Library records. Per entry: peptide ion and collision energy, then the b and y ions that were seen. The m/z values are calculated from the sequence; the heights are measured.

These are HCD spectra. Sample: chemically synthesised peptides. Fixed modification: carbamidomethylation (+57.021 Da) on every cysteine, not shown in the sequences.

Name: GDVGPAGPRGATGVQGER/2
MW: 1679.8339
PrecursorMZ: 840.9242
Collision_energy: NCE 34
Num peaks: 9
173.0557 7 b2
175.1190 16 y1
272.1241 100 b3
329.1456 2 b4
426.1983 5 b5
497.2354 5 b6
689.3471 5 b16++
864.4323 9 b10
935.4694 12 b11

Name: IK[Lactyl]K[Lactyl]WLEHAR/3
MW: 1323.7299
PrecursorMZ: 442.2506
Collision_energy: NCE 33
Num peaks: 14
175.1190 49 y1
192.1111 11 y3++
246.1561 28 y2
314.2074 13 b2
383.2150 44 y3
406.2141 5 y6++
506.2722 19 y7++
512.2576 71 y4
514.3235 23 b3
606.3302 13 y8++
625.3416 80 y5
700.4028 11 b4
811.4210 100 y6
1011.5370 11 y7

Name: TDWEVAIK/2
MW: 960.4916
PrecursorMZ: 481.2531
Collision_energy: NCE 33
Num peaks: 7
147.1128 87 y1
217.0819 11 b2
260.1969 9 y2
331.2340 100 y3
430.3024 81 y4
532.2038 32 b4
631.2722 15 b5

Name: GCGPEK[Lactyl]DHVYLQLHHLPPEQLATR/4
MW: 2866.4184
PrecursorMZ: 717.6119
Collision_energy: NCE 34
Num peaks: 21
175.1190 18 y1
275.0808 13 b3
347.2037 4 y3
407.7245 4 y7++
456.2509 26 y8++
581.3224 3 y10++
588.3464 6 y5
649.8518 3 y11++
706.3939 3 y12++
814.4418 10 y7
865.1223 5 y21+++
884.1294 10 y22+++
908.4968 6 y15++
911.4945 100 y8
958.0311 3 y16++
1024.5786 17 y9
1026.5605 3 y17++
1084.0740 6 y18++
1161.6375 10 y10
1184.1321 4 y19++
1298.6964 3 y11

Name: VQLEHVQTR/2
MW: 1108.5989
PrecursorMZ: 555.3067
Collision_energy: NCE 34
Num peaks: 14
175.1190 15 y1
228.1343 68 b2
276.1666 7 y2
320.6799 18 y5++
341.2183 7 b3
385.2012 6 y6++
404.2252 18 y3
441.7432 18 y7++
503.2936 31 y4
505.7725 10 y8++
607.3198 7 b5
640.3525 57 y5
769.3951 50 y6
882.4792 100 y7

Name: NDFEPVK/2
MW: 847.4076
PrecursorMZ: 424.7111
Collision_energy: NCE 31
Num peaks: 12
147.1128 69 y1
230.0771 19 b2
246.1812 8 y2
310.1761 7 y5++
343.2340 100 y3
377.1456 4 b3
472.2766 18 y4
506.1881 1 b4
603.2409 1 b5
619.3450 36 y5
702.3093 1 b6
734.3719 27 y6

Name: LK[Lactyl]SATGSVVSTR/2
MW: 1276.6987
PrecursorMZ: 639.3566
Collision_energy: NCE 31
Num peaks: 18
175.1190 14 y1
276.1666 2 y2
314.2074 31 b2
363.1987 8 y3
401.2395 11 b3
462.2671 6 y4
472.2766 1 b4
561.3355 3 y5
573.3243 1 b5
582.8146 6 y11++
630.3457 3 b6
648.3675 5 y6
705.3890 15 y7
806.4366 19 y8
877.4738 14 y9
915.5146 1 b9
964.5058 100 y10
1164.6219 2 y11

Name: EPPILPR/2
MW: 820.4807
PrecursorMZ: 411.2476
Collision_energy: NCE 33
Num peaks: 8
175.1190 19 y1
227.1026 2 b2
272.1717 37 y2
298.2000 14 y5++
346.7263 3 y6++
385.2558 39 y3
498.3398 27 y4
595.3926 100 y5

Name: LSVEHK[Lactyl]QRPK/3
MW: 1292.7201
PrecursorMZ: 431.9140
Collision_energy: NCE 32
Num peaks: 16
147.1128 3 y1
201.1234 8 b2
244.1656 8 y2
300.1918 1 b3
364.7243 1 y5++
400.2667 3 y3
429.2344 1 b4
433.2538 21 y6++
497.7751 12 y7++
528.3253 7 y4
547.3093 33 y8++
566.2933 1 b5
590.8253 100 y9++
728.4413 9 y5
865.5002 4 y6
994.5428 3 y7

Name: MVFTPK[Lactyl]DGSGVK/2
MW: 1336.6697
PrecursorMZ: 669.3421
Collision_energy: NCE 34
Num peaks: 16
147.1128 6 y1
231.1162 45 b2
246.1812 1 y2
303.2027 1 y3
378.1846 10 b3
390.2347 2 y4
430.2296 40 y8++
447.2562 17 y5
479.2323 4 b4
480.7535 6 y9++
562.2831 14 y6
762.3992 8 y7
859.4520 100 y8
960.4996 32 y9
1107.5681 34 y10
1206.6365 3 y11

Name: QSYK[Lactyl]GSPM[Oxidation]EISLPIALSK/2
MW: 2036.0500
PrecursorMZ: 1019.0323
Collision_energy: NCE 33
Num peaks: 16
147.1128 19 y1
216.0979 16 b2
234.1448 30 y2
347.2289 21 y3
379.1612 24 b3
418.2660 25 y4
628.4028 100 y6
636.2988 5 b5
657.8705 4 y12++
723.3308 3 b6
741.4869 12 y7
828.5189 24 y8
1070.6456 10 y10
1314.7338 16 y12
1401.7657 5 y13
1458.7872 8 y14

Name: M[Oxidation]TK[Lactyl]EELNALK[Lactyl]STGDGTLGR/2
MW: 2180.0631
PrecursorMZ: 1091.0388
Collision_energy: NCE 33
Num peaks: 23
175.1190 21 y1
232.1404 15 y2
249.0903 7 b2
345.2245 11 y3
446.2722 5 y4
449.2065 33 b3
503.2936 75 y5
578.2490 20 b4
675.3420 33 y7
707.2916 16 b5
776.3897 27 y8
820.3757 8 b6
863.4218 100 y9
1005.4557 17 b8
1063.5378 81 y10
1118.5398 4 b9
1176.6219 58 y11
1247.6591 45 y12
1318.6559 4 b10
1361.7019 75 y13
1474.7860 28 y14
1603.8286 26 y15
1732.8712 23 y16

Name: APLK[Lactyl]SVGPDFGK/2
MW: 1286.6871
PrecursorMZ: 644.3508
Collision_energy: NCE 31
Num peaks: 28
147.1128 41 y1
169.0972 81 b2
204.1343 55 y2
282.1812 19 b3
334.7025 1 b6++
351.2027 65 y3
360.1898 1 y7++
363.2133 1 b7++
466.2296 7 y4
469.2531 1 b9++
482.2973 46 b4
503.7638 13 y9++
560.3058 11 y10++
563.2824 28 y5
569.3293 15 b5
608.8323 65 y11++
620.3038 84 y6
668.3978 7 b6
719.3723 44 y7
725.4192 6 b7
806.4043 100 y8
822.4720 2 b8
937.4989 15 b9
1006.5204 48 y9
1084.5674 1 b10
1119.6045 31 y10
1141.5887 1 b11
1216.6572 2 y11

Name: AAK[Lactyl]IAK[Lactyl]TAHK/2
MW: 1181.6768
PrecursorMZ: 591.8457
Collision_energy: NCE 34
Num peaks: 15
143.0815 9 b2
147.1128 9 y1
284.1717 17 y2
343.1976 95 b3
355.2088 7 y3
420.7505 1 y7++
456.2565 14 y4
456.2816 6 b4
520.8086 22 y8++
527.3188 2 b5
556.3271 7 y9++
656.3726 22 y5
727.4097 100 y6
840.4938 87 y7
1040.6099 14 y8